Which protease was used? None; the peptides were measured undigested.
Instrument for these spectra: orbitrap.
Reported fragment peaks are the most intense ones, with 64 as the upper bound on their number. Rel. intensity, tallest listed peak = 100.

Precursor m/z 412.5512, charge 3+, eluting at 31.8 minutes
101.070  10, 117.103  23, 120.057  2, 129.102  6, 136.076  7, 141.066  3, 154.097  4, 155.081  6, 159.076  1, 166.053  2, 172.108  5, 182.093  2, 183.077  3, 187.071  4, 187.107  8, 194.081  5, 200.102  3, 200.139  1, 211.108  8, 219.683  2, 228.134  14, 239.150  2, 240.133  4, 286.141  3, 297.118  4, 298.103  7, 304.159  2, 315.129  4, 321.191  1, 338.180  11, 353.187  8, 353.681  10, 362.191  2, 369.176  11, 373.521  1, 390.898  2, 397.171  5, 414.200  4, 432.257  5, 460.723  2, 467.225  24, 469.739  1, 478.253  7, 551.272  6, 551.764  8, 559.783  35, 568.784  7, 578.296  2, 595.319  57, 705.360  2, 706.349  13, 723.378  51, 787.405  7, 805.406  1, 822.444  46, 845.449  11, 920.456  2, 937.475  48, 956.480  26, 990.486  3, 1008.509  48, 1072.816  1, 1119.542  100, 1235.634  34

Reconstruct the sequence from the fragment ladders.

Given a precursor m/z of 412.5512 and a charge of 3+, the neutral mass equals 1234.632 Da.

Starting from water plus a proton (19.018), the y series reads from the C-terminus:
y2 338.180: +319.162 = possibly R + Y (order not shown)
y3 467.225: +129.045 = E
y4 595.319: +128.094 = K
y5 723.378: +128.059 = Q
y6 822.444: +99.066 = V
y7 937.475: +115.031 = D
y8 1008.509: +71.034 = A
MH+ exceeds the last y ion by 227.13, corresponding to possibly A + R, or L/I + N, or Q + V (order not shown)

b series, N-terminal residue first, counted from a proton (1.007):
b2 228.134: +227.127 = possibly A + R, or L/I + N, or Q + V (order not shown)
b 414.200: +186.066 = possibly W, or A + D, or E + G (order not shown)

That gives <gap 227.127>ADVQKE<gap 319.162>; these steps do not settle the rest.

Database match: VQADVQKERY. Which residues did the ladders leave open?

The gap of 227.127 is VQ, calculated 227.127.
The gap of 319.162 is RY, calculated 319.164.
Total: 1234.631 Da calculated, 1234.632 Da from the precursor.

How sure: 99%
What each peak is:
- y9-NH3, 1119.542
- y4, 595.319
- y5, 723.378
- y8, 1008.509
- y7, 937.475
- y6, 822.444
- y9-H2O 2+, 559.783
- p, 1235.634
- y3, 467.225
- b2, 228.134
- y5-NH3, 706.349
- y2, 338.180
- Imm-Q, 101.070
- y5-NH3 2+, 353.681
- b2-NH3, 211.108
- y5-H2O 2+, 353.187
- Imm-Y, 136.076
- y9 2+, 568.784
- b4-NH3, 397.171
- QA-CO internal, 172.108
- b4, 414.200
- AD internal, 187.071
- QAD internal, 315.129
- QA internal, 200.102
- y8-H2O, 990.486
- ADV internal, 286.141
- y4-NH3, 578.296
- y7-NH3, 920.456
- y5-H2O, 705.360
- y5 2+, 362.191
- y7-NH3 2+, 460.723
- AD-CO internal, 159.076
- a2, 200.139